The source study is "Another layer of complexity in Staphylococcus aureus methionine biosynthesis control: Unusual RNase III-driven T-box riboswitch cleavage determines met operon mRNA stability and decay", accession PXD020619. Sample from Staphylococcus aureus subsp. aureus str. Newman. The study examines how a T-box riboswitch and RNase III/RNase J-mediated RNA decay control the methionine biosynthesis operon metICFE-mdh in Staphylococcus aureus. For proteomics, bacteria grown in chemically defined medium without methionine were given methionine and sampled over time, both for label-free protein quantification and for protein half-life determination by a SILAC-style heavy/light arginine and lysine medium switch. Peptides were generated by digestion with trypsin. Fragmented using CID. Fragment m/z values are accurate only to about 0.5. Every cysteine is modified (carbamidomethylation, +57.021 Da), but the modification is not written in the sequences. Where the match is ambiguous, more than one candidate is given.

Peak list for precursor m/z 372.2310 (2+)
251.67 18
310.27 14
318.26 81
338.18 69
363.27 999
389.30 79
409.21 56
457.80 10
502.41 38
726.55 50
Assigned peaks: 389.30 = y3 | 502.41 = b5 | 338.18 = b4-NH3 | 363.27 = precursor-H2O 2+
Best hit: IAVAFSK[Label:13C(6)15N(2)] (35%)
Observed mass: 742.447 Da